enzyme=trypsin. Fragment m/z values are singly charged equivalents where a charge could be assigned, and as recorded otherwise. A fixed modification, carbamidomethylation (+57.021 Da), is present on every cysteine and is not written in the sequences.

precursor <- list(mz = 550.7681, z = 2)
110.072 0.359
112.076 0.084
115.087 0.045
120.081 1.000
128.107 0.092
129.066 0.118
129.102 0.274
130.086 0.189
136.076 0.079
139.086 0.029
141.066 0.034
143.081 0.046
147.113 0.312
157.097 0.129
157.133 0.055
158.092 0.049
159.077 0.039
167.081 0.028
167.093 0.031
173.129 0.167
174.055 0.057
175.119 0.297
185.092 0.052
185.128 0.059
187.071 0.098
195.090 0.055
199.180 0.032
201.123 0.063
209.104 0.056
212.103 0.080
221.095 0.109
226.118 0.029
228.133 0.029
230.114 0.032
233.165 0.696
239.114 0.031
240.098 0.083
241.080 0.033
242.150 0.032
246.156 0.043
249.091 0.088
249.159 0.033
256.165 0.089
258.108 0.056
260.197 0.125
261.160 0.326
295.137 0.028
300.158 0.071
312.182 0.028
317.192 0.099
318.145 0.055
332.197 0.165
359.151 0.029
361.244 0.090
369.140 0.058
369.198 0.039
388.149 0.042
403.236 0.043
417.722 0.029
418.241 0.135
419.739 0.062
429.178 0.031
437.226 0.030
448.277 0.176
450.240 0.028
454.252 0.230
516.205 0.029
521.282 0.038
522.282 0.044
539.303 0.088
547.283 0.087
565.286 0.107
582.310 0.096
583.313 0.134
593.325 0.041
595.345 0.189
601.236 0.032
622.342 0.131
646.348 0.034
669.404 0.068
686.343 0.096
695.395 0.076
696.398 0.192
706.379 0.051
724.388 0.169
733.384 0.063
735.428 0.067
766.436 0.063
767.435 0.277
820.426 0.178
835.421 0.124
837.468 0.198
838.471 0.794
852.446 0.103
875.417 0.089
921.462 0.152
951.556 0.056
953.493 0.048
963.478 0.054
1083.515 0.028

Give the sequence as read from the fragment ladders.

At charge 2+, a precursor m/z of 550.7681 gives a neutral mass of 1099.522 Da.

The y series is read from the C-terminus and starts from water plus a proton (19.018):
y1 147.113: +128.095 = K
y2 260.197: +113.084 = L/I
y3 361.244: +101.047 = T
y4 448.277: +87.033 = S
y5 595.345: +147.068 = F
y6 724.388: +129.043 = E
y7 852.446: +128.058 = Q
y8 953.493: +101.047 = T
From the last y ion to the whole peptide (MH+): 147.04 = M(+15.99)

The match is M(ox)TQEFSTLK (calculated mass 1099.522 Da). The ladders do not distinguish L from I.

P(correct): 99%
Peak annotations:
- 120.081: imm(F)
- 147.113: y1
- 129.102: y1-H2O
- 130.086: y1-NH3
- 595.345: y5
- 448.277: y4
- 724.388: y6
- 260.197: y2
- 835.421: y7-NH3
- 221.095: a2
- 852.446: y7
- 361.244: y3
- 249.091: b2
- 185.092: b2-CH4SO
- 706.379: y6-H2O
- 953.493: y8
- 417.722: y7-H2O 2+